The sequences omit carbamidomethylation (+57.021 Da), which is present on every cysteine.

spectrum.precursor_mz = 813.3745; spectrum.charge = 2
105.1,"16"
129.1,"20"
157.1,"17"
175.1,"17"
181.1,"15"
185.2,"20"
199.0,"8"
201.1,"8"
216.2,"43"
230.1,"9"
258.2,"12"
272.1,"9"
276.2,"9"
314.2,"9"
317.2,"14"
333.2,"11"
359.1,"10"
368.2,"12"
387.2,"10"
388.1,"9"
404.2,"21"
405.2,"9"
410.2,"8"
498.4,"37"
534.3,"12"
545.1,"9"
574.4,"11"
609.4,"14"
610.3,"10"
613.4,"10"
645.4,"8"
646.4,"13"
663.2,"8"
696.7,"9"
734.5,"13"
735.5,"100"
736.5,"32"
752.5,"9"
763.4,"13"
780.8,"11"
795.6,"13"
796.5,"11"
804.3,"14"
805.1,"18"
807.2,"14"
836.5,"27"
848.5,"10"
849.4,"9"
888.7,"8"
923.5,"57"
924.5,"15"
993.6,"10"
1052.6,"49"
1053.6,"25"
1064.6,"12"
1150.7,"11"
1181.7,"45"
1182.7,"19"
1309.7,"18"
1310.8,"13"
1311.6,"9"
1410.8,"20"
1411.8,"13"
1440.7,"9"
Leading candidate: SQTQEESTPSFASAR (prob. 99%)
Modified residues: none | Formula: C66H104N20O28 | Theoretical neutral mass: 1624.7329 Da | Explained intensity: 56% | Bonds covered: 10 of 14 | Organism: Toxoplasma gondii | Observed mass: 1624.734 Da | Residues the ladder does not order: S1-Q2, P9-F11, S13-A14
Peak assignments:
105.1,"16" <unassigned>
129.1,"20" <unassigned>
157.1,"17" <y1-H2O>
175.1,"17" <y1>
181.1,"15" <unassigned>
185.2,"20" <unassigned>
199.0,"8" <b2-NH3>
201.1,"8" <unassigned>
216.2,"43" <b2>
230.1,"9" <unassigned>
258.2,"12" <unassigned>
272.1,"9" <unassigned>
276.2,"9" <unassigned>
314.2,"9" <unassigned>
317.2,"14" <b3>
333.2,"11" <y3>
359.1,"10" <unassigned>
368.2,"12" <y7(2+)>
387.2,"10" <y4-NH3>
388.1,"9" <unassigned>
404.2,"21" <y4>
405.2,"9" <unassigned>
410.2,"8" <unassigned>
498.4,"37" <unassigned>
534.3,"12" <unassigned>
545.1,"9" <unassigned>
574.4,"11" <b5>
609.4,"14" <unassigned>
610.3,"10" <unassigned>
613.4,"10" <unassigned>
645.4,"8" <unassigned>
646.4,"13" <unassigned>
663.2,"8" <unassigned>
696.7,"9" <unassigned>
734.5,"13" <unassigned>
735.5,"100" <y7>
736.5,"32" <y7 13C>
752.5,"9" <unassigned>
763.4,"13" <unassigned>
780.8,"11" <unassigned>
795.6,"13" <unassigned>
796.5,"11" <unassigned>
804.3,"14" <prec-H2O(2+)>
805.1,"18" <unassigned>
807.2,"14" <unassigned>
836.5,"27" <y8>
848.5,"10" <unassigned>
849.4,"9" <unassigned>
888.7,"8" <unassigned>
923.5,"57" <y9>
924.5,"15" <y9 13C>
993.6,"10" <unassigned>
1052.6,"49" <y10>
1053.6,"25" <y10 13C>
1064.6,"12" <unassigned>
1150.7,"11" <unassigned>
1181.7,"45" <y11>
1182.7,"19" <y11 13C>
1309.7,"18" <y12>
1310.8,"13" <y12 13C>
1311.6,"9" <unassigned>
1410.8,"20" <y13>
1411.8,"13" <y13 13C>
1440.7,"9" <unassigned>

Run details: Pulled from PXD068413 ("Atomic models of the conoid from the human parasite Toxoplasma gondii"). organism=Toxoplasma gondii. Protein digestion was performed with trypsin. Acquisition was done on Orbitrap Eclipse. Fragment masses are of low resolution, good to about 0.5 m/z.